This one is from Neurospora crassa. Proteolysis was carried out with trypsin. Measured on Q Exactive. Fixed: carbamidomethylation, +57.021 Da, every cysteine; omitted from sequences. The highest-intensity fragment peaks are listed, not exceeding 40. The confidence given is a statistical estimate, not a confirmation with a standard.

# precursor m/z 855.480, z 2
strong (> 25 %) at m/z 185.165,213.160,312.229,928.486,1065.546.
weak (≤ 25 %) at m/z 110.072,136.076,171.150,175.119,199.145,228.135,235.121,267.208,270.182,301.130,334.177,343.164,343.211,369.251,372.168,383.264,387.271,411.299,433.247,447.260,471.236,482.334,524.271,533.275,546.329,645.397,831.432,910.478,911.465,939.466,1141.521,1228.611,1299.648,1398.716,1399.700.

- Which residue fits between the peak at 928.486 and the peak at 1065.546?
  That is a gap of 137.060, so it matches histidine (H) (residue mass 137.059).

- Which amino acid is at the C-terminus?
  Arginine, written R.

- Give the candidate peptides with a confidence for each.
  VIVVAYHPSNNELVR
P(correct): 90%

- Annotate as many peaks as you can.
  imm. H (110.072); imm. Y (136.076); int VV-CO (171.150); y1 (175.119); a2 (185.165); int VV (199.145); b2 (213.160); int HP (235.121); int VVA (270.182); int YH (301.130); b3 (312.229); int VAY (334.177); int AYH (372.168); int IVVA (383.264); y3 (387.271); b4 (411.299); int VVAY (433.247); int VAYH (471.236); b5 (482.334); y9-H2O(2+) (524.271); y9(2+) (533.275); b6 (645.397); y7 (831.432); y8-H2O (910.478); y8-NH3 (911.465); y8 (928.486); y9 (1065.546); y10 (1228.611); y11 (1299.648); y12 (1398.716)

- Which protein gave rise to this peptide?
  40S ribosomal protein S8 (NCU08500, V5IPM8), residues 78 to 92.

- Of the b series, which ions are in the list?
  b2, b3, b4, b5 and b6.